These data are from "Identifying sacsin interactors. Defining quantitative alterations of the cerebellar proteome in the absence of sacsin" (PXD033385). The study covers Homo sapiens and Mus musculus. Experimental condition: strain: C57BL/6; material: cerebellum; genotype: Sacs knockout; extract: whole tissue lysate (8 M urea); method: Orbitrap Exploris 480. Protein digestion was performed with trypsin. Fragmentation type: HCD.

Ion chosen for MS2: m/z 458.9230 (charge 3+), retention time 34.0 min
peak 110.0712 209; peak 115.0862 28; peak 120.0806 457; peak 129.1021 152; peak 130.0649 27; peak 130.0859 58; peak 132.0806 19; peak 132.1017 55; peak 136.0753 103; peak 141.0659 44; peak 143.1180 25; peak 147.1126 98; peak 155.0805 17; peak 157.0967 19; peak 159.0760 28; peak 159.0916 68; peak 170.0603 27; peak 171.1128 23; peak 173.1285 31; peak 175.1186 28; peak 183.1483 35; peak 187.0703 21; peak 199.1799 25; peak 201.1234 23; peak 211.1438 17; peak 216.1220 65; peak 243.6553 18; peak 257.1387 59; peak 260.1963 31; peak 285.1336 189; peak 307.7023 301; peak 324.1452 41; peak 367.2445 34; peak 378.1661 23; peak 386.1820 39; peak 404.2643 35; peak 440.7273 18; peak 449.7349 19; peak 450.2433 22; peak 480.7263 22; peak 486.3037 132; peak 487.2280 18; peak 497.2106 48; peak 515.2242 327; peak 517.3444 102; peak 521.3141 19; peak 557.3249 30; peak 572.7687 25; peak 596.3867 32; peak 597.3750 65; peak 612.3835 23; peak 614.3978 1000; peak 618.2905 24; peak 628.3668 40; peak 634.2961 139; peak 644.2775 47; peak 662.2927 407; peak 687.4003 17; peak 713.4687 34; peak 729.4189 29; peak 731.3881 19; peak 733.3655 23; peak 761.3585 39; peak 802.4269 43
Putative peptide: HFTEFVPLRTK, probability 99%
Mass error: +1.2 ppm | Matched intensity: 76% | Bond coverage: 8 of 10 | Precursor neutral mass: 1373.747 Da
Interpreted peaks: 147.1126 (y1), 404.2643 (y3), 517.3444 (y4), 614.3978 (y5), 307.7023 (y5^2), 713.4687 (y6), 285.1336 (b2), 386.1820 (b3), 515.2242 (b4), 662.2927 (b5), 761.3585 (b6), 129.1021 (y1-H2O), 130.0859 (y1-NH3), 596.3867 (y5-H2O), 597.3750 (y5-NH3), 497.2106 (b4-H2O), 644.2775 (b5-H2O), 257.1387 (a2), 487.2280 (a4), 634.2961 (a5), 733.3655 (a6), 183.1483 (int. PL-CO), 211.1438 (int. PL), 367.2445 (int. PLR), 378.1661 (int. FTE), 110.0712 (imm(H)), 120.0806 (imm(F))